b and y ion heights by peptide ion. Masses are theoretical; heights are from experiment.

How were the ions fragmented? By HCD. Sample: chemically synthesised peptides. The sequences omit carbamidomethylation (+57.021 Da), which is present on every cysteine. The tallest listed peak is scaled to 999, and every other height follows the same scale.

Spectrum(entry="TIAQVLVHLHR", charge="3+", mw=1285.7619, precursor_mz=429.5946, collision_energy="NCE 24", mz=[175.119, 215.139, 281.664, 286.176, 312.178, 387.740, 425.262, 437.275, 501.304, 536.822, 562.321, 593.364, 661.389, 774.473, 873.542], intensity=[40, 150, 10, 10, 40, 30, 30, 90, 60, 999, 90, 40, 70, 80, 70], assignment=["y1", "b2", "y4(2+)", "b3", "y2", "y6(2+)", "y3", "y7(2+)", "y8(2+)", "y9(2+)", "y4", "y10(2+)", "y5", "y6", "y7"])

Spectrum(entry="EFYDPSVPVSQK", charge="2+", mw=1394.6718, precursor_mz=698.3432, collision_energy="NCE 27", mz=[147.113, 275.171, 277.118, 362.203, 421.243, 440.182, 478.756, 555.209, 558.325, 560.288, 657.393, 744.425, 838.362, 841.478, 956.505, 1119.568], intensity=[20, 20, 320, 120, 380, 30, 30, 70, 839, 20, 70, 90, 50, 999, 260, 190], assignment=["y1", "y2", "b2", "y3", "y8(2+)", "b3", "y9(2+)", "b4", "y5", "y10(2+)", "y6", "y7", "b7", "y8", "y9", "y10"])

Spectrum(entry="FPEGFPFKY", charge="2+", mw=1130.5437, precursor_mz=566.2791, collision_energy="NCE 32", mz=[245.128, 310.176, 431.193, 492.745, 554.297, 578.261, 675.314, 758.387, 822.382, 887.430, 984.483], intensity=[370, 549, 220, 999, 410, 170, 330, 320, 190, 430, 270], assignment=["b2", "y2", "b4", "y8(2+)", "y4", "b5", "b6", "y6", "b7", "y7", "y8"])

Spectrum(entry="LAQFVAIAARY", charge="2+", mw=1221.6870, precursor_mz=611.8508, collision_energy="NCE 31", mz=[185.128, 313.187, 338.182, 409.219, 460.255, 480.257, 559.324, 593.341, 630.361, 664.378, 763.446, 910.515, 1038.573, 1109.610], intensity=[170, 410, 50, 130, 140, 400, 60, 360, 30, 999, 609, 669, 150, 60], assignment=["b2", "b3", "y2", "y3", "b4", "y4", "b5", "y5", "b6", "y6", "y7", "y8", "y9", "y10"])

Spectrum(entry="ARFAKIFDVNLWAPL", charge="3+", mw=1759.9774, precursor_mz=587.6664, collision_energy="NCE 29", mz=[229.155, 300.192, 446.251, 475.266, 574.346, 581.822, 638.364, 687.430, 731.404, 766.922, 767.427, 949.525], intensity=[999, 50, 30, 10, 20, 30, 60, 20, 30, 150, 120, 30], assignment=["y2", "y3", "b4", "b8(2+)", "b5", "b10(2+)", "b11(2+)", "b6", "b12(2+)", "b13(2+)", "y13(2+)", "b8"])

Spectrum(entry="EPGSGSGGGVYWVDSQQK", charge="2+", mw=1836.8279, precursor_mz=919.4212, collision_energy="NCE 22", mz=[490.262, 605.289, 704.357, 734.347, 806.374, 854.900, 890.437, 948.406, 1053.500, 1152.568, 1209.590, 1266.611, 1323.633, 1410.665, 1467.686], intensity=[300, 799, 599, 200, 400, 200, 899, 100, 999, 200, 300, 200, 500, 200, 200], assignment=["y4", "y5", "y6", "y14(2+)", "y16(2+)", "y17(2+)", "y7", "b11", "y8", "y9", "y10", "y11", "y12", "y13", "y14"])

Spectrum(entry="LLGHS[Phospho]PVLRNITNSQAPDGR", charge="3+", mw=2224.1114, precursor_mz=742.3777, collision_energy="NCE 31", mz=[175.119, 227.175, 232.140, 284.197, 421.256, 444.220, 515.257, 584.305, 588.254, 640.847, 643.316, 664.837, 721.379, 730.348, 748.393, 770.913, 784.375, 791.909, 819.440, 855.938, 891.457, 897.459, 902.939, 945.438, 971.468, 997.496, 999.979, 1172.565], intensity=[40, 50, 430, 20, 70, 100, 100, 50, 30, 60, 50, 100, 90, 90, 20, 20, 30, 30, 999, 30, 60, 20, 100, 130, 20, 40, 120, 30], assignment=["y1", "b2", "y2", "b3", "b4", "y4", "y5", "b10(2+)", "b5", "b11(2+)", "y6", "y12(2+)", "y13(2+)", "y7", "b13(2+)", "y14(2+)", "b7", "b14(2+)", "y15(2+)", "b15(2+)", "b16(2+)", "b8", "y16(2+)", "y9", "y17(2+)", "b18(2+)", "y18(2+)", "y11"])

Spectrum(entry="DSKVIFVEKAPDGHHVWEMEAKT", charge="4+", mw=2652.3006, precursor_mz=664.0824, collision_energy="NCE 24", mz=[319.198, 554.286, 559.316, 579.281, 587.309, 655.316, 662.809, 665.356, 762.396, 768.849, 779.044, 802.723], intensity=[333, 333, 333, 333, 666, 333, 666, 666, 333, 666, 999, 999], assignment=["y3", "b15(3+)", "b10(2+)", "y5", "b16(3+)", "y17(3+)", "y11(2+)", "b12(2+)", "b14(2+)", "y13(2+)", "b20(3+)", "b21(3+)"])

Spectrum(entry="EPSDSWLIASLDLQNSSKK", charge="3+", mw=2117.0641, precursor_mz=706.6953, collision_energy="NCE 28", mz=[147.113, 275.208, 362.240, 402.732, 449.272, 460.246, 516.788, 560.304, 563.315, 595.822, 652.364, 691.373, 708.906, 801.946, 804.457, 815.357, 845.462, 902.976, 919.484, 946.492, 1032.568, 1119.600, 1190.638, 1303.722], intensity=[40, 10, 20, 50, 40, 30, 70, 220, 90, 619, 829, 120, 999, 539, 150, 50, 490, 210, 270, 350, 90, 240, 300, 90], assignment=["y1", "y2", "y3", "y7(2+)", "y4", "y8(2+)", "y9(2+)", "y10(2+)", "y5", "y11(2+)", "y12(2+)", "y6", "y13(2+)", "y14(2+)", "y7", "b7", "y15(2+)", "y16(2+)", "y8", "y17(2+)", "y9", "y10", "y11", "y12"])

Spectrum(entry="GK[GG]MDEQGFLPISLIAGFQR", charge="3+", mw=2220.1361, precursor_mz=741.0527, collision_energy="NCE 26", mz=[175.119, 300.167, 303.178, 346.198, 402.740, 430.682, 431.207, 446.256, 450.246, 504.216, 507.267, 546.234, 551.324, 560.758, 578.305, 607.866, 609.285, 665.827, 675.277, 691.389, 709.343, 765.885, 803.335, 804.473, 822.427, 857.945, 860.357, 891.505, 1004.589, 1007.425, 1101.641, 1120.509, 1214.726, 1330.646, 1417.678, 1530.762], intensity=[40, 40, 40, 50, 10, 10, 20, 30, 110, 80, 959, 30, 909, 80, 999, 140, 120, 70, 50, 679, 150, 140, 80, 230, 80, 50, 80, 619, 110, 370, 689, 719, 30, 40, 20, 40], assignment=["y1", "b2", "y2", "y6(2+)", "y7(2+)", "b7(2+)", "b3", "y8(2+)", "y3", "b8(2+)", "y4", "b4", "y10(2+)", "b9(2+)", "y5", "y11(2+)", "b10(2+)", "b11(2+)", "b5", "y6", "b12(2+)", "b13(2+)", "b6", "y7", "b14(2+)", "b15(2+)", "b7", "y8", "y9", "b8", "y10", "b9", "y11", "b11", "b12", "b13"])

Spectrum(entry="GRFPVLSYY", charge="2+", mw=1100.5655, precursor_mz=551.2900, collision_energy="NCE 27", mz=[182.081, 214.130, 335.705, 345.145, 361.198, 379.221, 432.177, 460.753, 545.261, 557.319, 670.404, 757.436, 888.450, 920.499], intensity=[619, 20, 30, 539, 20, 100, 90, 130, 40, 200, 619, 999, 20, 869], assignment=["y1", "b2", "b6(2+)", "y2", "b3", "b7(2+)", "y3", "b8(2+)", "y4", "b5", "b6", "b7", "y7", "b8"])

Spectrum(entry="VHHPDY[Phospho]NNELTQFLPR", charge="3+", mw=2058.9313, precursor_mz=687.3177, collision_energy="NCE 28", mz=[175.119, 237.135, 272.172, 374.194, 381.219, 385.256, 415.155, 472.177, 529.198, 532.324, 586.273, 593.719, 650.261, 660.383, 700.785, 761.430, 829.303, 838.349, 874.515, 894.891, 943.346, 1003.557, 1057.389, 1186.431, 1299.515], intensity=[80, 140, 420, 230, 40, 210, 20, 80, 350, 490, 30, 729, 200, 490, 100, 999, 40, 30, 450, 30, 70, 70, 110, 190, 90], assignment=["y1", "b2", "y2", "b3", "y6(2+)", "y3", "b6(2+)", "b7(2+)", "b8(2+)", "y4", "b5", "b9(2+)", "b10(2+)", "y5", "b11(2+)", "y6", "b6", "b13(2+)", "y7", "b14(2+)", "b7", "y8", "b8", "b9", "b10"])

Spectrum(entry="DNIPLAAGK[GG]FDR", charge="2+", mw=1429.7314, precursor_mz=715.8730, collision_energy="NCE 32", mz=[175.119, 230.077, 343.161, 437.214, 439.728, 440.214, 496.270, 544.796, 601.338, 679.352, 736.374, 807.411, 878.448, 991.532, 1088.585], intensity=[70, 739, 50, 20, 10, 10, 20, 330, 20, 20, 180, 220, 410, 170, 999], assignment=["y1", "b2", "b3", "y3", "y7(2+)", "b4", "y8(2+)", "y9(2+)", "y10(2+)", "y4", "y5", "y6", "y7", "y8", "y9"])